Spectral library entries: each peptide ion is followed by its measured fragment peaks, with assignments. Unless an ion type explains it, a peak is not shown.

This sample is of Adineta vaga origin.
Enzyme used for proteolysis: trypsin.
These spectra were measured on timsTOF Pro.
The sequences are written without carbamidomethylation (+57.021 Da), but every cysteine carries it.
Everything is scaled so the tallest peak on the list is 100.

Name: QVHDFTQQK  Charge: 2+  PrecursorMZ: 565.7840
253.092 / 3% = int. HD; 257.161 / 4% = y2-H2O
258.145 / 4% = y2-NH3; 275.171 / 2% = y2
347.183 / 3% = b3-H2O; 348.168 / 7% = b3-NH3
352.164 / 3% = int. VHD; 365.195 / 6% = b3
385.221 / 3% = y3-H2O; 386.204 / 6% = y3-NH3
400.164 / 4% = int. HDF; 403.232 / 4% = y3
419.699 / 3% = b7-H2O 2+; 462.210 / 8% = b4-H2O
463.194 / 19% = b4-NH3; 480.221 / 5% = b4
483.728 / 2% = b8-H2O 2+; 487.252 / 4% = y4-NH3
492.212 / 2% = int. DFTQ; 501.209 / 4% = int. HDFT
504.278 / 10% = y4; 556.775 / 81% = precursor-H2O 2+
599.296 / 2% = a5; 627.287 / 5% = b5
634.320 / 4% = y5-NH3; 651.347 / 28% = y5
710.327 / 2% = b6-H2O; 728.337 / 12% = b6
766.372 / 49% = y6; 828.403 / 3% = a7
838.374 / 20% = b7-H2O; 856.394 / 13% = b7
886.408 / 15% = y7-NH3; 903.433 / 100% = y7
966.443 / 2% = b8-H2O; 984.447 / 7% = b8
1002.507 / 11% = y8; 1130.560 / 36% = precursor
ID confidence: secure